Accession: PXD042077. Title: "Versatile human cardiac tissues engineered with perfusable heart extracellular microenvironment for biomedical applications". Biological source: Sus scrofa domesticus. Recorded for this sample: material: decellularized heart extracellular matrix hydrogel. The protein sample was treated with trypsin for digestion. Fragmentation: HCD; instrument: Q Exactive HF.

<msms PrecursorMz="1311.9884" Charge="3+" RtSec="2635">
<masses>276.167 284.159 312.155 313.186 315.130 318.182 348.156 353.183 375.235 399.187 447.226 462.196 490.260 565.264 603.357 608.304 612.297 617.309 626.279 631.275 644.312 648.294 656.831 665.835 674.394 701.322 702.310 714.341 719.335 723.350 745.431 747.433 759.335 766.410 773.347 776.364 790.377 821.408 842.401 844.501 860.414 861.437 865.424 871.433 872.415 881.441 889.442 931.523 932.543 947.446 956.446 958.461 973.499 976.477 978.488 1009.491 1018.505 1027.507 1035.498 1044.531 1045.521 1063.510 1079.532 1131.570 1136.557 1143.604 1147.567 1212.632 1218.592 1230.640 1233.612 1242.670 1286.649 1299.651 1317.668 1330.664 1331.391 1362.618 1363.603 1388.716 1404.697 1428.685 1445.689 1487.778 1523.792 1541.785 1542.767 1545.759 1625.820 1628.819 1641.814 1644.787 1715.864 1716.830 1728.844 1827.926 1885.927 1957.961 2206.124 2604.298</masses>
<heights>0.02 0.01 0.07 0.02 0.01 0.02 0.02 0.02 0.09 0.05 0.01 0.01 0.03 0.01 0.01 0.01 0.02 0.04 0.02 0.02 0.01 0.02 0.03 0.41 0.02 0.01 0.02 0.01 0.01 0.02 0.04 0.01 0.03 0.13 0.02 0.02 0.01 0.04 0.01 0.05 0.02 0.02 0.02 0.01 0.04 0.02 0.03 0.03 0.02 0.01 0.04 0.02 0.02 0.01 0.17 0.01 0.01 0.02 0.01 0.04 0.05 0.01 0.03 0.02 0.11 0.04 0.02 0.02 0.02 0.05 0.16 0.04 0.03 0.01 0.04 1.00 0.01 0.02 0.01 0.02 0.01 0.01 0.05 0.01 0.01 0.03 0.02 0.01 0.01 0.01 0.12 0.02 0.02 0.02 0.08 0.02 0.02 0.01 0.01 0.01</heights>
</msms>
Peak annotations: 1330.664: y12+; 665.835: y12++; 978.488: y8+; 1233.612: y11+; 766.410: y6+; 1641.814: y15+; 1136.557: y10+; 375.235: y3+; 1728.844: y16+; 312.155: internal-PVD; 399.187: internal-SPVD; 1445.689: y13+; 1045.521: b21-NH3++; 821.408: y15++; 617.309: y11++; 872.415: b9-NH3+; 656.831: y12-H2O++; 490.260: y4+; 759.335: b8-NH3+; 889.442: b9+; 1079.532: y9+; 958.461: b10-H2O+; 353.183: internal-PPGT; 612.297: internal-PSDPSK; 318.182: b3+; 702.310: b7-NH3+; 313.186: internal-PSK; 1827.926: y17+; 1362.618: b14+; 276.167: y2+; 723.350: y13++; 348.156: internal-FAE; 881.441: y7+; 648.294: b6+; 776.364: b8+; 631.275: b6-NH3+; 462.196: internal-FAEN; 2604.298: b26+; 1063.510: b11+; 719.335: b7+; 976.477: b10+; 871.433: b9-H2O+; 447.226: b4+; 2206.124: b22+; 1009.491: b20-H2O++; 284.159: internal-VSP; 1018.505: b20++; 315.130: internal-AEN; 608.304: y11-H2O++; 565.264: internal-PPGTPD; 701.322: b7-H2O+; 714.341: y13-H2O++
Likeliest peptide: VFAENSAGLSSPSDPSKFTLAVSPVDPPGTPDYIDVTR (99%)
PTMs: none | Molecular formula: C175H269N43O60 | Monoisotopic mass: 3932.9320 Da | Precursor mass error: +2.9 ppm | Explained intensity: 76% | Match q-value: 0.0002 | Measured neutral mass: 3932.943 Da | Stretches of unproven order: V1-A3, N5-S6, P12-D14, P15-L20, P24-V25, Y33-I34, T37-R38